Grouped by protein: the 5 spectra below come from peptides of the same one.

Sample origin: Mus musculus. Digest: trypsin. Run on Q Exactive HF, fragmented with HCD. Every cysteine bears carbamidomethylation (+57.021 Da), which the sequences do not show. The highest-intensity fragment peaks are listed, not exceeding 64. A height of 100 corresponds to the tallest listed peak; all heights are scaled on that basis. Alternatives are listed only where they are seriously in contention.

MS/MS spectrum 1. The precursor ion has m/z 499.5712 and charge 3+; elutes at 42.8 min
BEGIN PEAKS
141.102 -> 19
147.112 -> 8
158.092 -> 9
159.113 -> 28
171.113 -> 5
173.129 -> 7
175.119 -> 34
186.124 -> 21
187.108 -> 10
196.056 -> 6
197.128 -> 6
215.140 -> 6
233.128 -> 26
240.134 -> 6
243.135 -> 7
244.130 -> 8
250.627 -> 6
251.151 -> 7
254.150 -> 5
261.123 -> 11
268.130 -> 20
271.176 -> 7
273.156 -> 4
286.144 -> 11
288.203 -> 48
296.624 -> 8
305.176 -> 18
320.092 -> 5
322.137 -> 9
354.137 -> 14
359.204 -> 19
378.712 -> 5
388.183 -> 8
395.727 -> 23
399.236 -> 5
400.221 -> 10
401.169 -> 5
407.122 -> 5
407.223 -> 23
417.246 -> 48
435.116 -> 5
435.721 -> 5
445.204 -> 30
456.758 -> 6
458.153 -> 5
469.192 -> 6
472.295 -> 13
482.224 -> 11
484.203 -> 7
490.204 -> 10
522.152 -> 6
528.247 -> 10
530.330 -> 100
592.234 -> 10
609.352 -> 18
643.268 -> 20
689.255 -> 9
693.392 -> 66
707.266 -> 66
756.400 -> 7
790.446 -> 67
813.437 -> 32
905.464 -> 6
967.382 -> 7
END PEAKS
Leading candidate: GKSDGM[Oxidation]DPYIELR (very strong)
Peak labels: 530.330 (y4); 790.446 (y6); 707.266 (b7); 693.392 (y5); 417.246 (y3); 288.203 (y2); 175.119 (y1); 445.204 (b5); 233.128 (internal-PY-CO); 395.727 (y6++); 186.124 (b2); 643.268 (b7-CH4SO); 354.137 (b7++); 261.123 (internal-PY); 400.221 (y3-NH3); 592.234 (b6); 158.092 (y1-NH3); 689.255 (b7-H2O); 296.624 (b6++); 388.183 (b4); 243.135 (internal-IE); 967.382 (b9); 271.176 (y2-NH3); 905.464 (y7); 215.140 (internal-IE-CO); 320.092 (internal-DGM[Oxidation]); 435.116 (internal-DGM[Oxidation]D); 399.236 (y3-H2O); 407.122 (internal-SDGM[Oxidation]); 273.156 (b3)

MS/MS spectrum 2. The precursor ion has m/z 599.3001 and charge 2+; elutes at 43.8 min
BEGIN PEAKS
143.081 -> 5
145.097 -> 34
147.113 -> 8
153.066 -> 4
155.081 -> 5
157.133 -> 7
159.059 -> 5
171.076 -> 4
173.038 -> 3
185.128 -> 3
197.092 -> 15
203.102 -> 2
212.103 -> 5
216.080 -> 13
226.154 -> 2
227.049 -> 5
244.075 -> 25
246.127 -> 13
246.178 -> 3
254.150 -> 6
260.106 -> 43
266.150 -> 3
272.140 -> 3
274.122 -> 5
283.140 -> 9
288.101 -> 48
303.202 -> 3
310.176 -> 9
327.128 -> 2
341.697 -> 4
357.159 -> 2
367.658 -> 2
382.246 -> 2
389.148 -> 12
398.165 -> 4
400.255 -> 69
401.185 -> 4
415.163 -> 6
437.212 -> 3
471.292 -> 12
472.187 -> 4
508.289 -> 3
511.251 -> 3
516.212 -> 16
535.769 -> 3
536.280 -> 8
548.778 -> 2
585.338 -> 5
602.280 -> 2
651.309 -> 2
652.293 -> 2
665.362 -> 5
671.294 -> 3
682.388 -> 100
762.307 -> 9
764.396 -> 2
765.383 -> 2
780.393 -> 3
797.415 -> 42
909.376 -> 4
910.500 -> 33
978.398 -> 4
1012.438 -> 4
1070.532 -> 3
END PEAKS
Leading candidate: [Delta:H(2)C(2)]-TCLDPNAPGVK (strong)
Peak labels: 682.388 (y7); 400.255 (y4); 288.101 (b2); 260.106 (a2); 797.415 (y8); 910.500 (y9); 516.212 (b4); 246.127 (internal-CL-CO); 471.292 (y5); 389.148 (internal-CLD); 283.140 (internal-PNA); 536.280 (internal-PNAPGV); 147.113 (y1); 254.150 (internal-PGV); 274.122 (internal-CL); 585.338 (y6); 212.103 (internal-PN); 665.362 (y7-NH3); 155.081 (internal-PG); 341.697 (y7++); 401.185 (b3); 398.165 (internal-DPNA); 303.202 (y3); 1070.532 (y10); 535.769 (y10++); 780.393 (y8-NH3); 437.212 (internal-PNAPG); 246.178 (y2); 382.246 (y4-H2O); 327.128 (internal-DPN)

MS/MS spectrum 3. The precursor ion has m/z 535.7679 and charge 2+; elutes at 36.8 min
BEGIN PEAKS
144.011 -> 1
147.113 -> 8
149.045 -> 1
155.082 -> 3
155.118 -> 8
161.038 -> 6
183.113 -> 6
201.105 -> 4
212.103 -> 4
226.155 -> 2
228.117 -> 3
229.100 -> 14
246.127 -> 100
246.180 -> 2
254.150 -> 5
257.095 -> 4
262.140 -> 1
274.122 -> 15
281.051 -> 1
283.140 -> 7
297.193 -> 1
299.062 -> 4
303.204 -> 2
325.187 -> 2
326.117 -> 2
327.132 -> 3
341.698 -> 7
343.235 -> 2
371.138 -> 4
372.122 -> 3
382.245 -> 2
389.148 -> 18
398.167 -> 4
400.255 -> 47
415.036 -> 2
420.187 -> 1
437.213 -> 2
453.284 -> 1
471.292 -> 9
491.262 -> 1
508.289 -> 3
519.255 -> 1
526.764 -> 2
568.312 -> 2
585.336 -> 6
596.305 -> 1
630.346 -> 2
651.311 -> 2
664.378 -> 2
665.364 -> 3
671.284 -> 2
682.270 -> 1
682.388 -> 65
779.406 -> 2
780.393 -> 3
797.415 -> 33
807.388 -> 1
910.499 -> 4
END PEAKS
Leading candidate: CLDPNAPGVK (very strong)
Peak labels: 246.127 (a2); 682.388 (y7); 400.255 (y4); 797.415 (y8); 389.148 (b3); 274.122 (b2); 471.292 (y5); 147.113 (y1); 341.698 (y7++); 283.140 (internal-PNA); 585.336 (y6); 254.150 (internal-PGV); 398.167 (internal-DPNA); 212.103 (internal-PN); 910.499 (y9); 371.138 (b3-H2O); 665.364 (y7-NH3); 155.082 (internal-PG); 327.132 (internal-DPN); 780.393 (y8-NH3); 246.180 (y2); 303.204 (y3); 779.406 (y8-H2O); 382.245 (y4-H2O); 437.213 (internal-PNAPG); 325.187 (internal-APGV); 671.284 (b6); 526.764 (precursor-H2O++); 568.312 (y6-NH3)

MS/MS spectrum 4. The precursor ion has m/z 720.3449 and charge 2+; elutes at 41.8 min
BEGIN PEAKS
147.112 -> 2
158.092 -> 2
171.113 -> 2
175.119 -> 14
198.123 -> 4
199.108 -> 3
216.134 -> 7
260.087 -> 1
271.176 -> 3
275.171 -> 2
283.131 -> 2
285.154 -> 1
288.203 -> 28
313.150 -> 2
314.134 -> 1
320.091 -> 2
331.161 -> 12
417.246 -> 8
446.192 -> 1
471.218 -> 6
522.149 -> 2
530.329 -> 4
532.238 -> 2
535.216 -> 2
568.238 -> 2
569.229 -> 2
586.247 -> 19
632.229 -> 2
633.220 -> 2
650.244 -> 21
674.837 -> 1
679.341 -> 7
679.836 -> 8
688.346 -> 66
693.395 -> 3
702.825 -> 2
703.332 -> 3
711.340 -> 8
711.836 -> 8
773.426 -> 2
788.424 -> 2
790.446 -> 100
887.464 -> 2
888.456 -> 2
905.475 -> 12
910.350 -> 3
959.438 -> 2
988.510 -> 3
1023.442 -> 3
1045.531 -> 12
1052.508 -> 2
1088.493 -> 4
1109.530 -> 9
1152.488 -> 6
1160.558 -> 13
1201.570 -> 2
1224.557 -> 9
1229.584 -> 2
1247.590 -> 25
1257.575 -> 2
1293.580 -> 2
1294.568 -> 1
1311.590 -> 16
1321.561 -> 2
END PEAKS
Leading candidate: KSDGM[Oxidation]DPYIELR (very strong)
Peak labels: 790.446 (y6); 688.346 (precursor-CH4SO++); 288.203 (y2); 1247.590 (y11-CH4SO); 650.244 (b6); 586.247 (b6-CH4SO); 1311.590 (y11); 175.119 (y1); 1160.558 (y10-CH4SO); 1045.531 (y9-CH4SO); 331.161 (b3); 905.475 (y7); 1224.557 (y10); 1109.530 (y9); 417.246 (y3); 711.836 (precursor-NH3++); 711.340 (precursor-H2O++); 216.134 (b2); 1152.488 (b10); 471.218 (b5-CH4SO); 198.123 (b2-H2O); 1088.493 (b10-CH4SO); 530.329 (y4); 693.395 (y5); 988.510 (y8-CH4SO); 271.176 (y2-NH3); 199.108 (b2-NH3); 1023.442 (b9); 568.238 (b10-NH3++); 158.092 (y1-NH3); 773.426 (y6-NH3); 632.229 (b6-H2O); 1293.580 (y11-H2O); 633.220 (b6-NH3); 1052.508 (y8); 313.150 (b3-H2O); 887.464 (y7-H2O); 320.091 (internal-DGM[Oxidation]); 535.216 (b5); 1201.570 (b11-CH4SO); 260.087 (internal-SDG); 314.134 (b3-NH3); 1294.568 (y11-NH3)

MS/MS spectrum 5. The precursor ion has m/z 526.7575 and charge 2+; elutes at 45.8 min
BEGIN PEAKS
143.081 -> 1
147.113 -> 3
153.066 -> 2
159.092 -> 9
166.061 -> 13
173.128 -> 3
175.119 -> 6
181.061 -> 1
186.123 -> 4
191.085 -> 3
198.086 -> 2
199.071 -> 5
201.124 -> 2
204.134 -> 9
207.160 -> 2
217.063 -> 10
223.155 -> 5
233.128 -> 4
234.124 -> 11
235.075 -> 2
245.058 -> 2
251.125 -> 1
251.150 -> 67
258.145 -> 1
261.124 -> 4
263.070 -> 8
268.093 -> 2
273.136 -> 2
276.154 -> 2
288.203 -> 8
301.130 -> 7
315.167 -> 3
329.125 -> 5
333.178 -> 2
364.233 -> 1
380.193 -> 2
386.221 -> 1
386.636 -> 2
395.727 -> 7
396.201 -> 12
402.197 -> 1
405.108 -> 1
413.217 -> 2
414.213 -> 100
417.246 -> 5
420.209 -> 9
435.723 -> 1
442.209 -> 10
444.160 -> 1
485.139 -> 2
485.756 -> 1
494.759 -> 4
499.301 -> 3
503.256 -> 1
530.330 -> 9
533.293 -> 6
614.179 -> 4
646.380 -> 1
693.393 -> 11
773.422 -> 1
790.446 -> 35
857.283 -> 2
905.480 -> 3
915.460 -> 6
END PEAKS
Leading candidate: M[Oxidation]DPYIELR (very strong)
Peak labels: 790.446 (y6); 693.393 (y5); 530.330 (y4); 263.070 (b2); 288.203 (y2); 395.727 (y6++); 175.119 (y1); 417.246 (y3); 199.071 (b2-CH4SO); 494.759 (precursor-CH4SO++); 905.480 (y7); 245.058 (b2-H2O); 235.075 (a2); 773.422 (y6-NH3)

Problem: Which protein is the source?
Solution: Chemokine subfamily B Cys-X-Cys (Ppbp, Q9EQI5).

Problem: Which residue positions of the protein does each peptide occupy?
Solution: GKSDGMDPYIELR (39-51), KSDGMDPYIELR (40-51), MDPYIELR (44-51), TCLDPNAPGVK (93-103), CLDPNAPGVK (94-103).

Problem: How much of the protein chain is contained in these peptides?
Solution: In residues: 24 of 113, or 21%.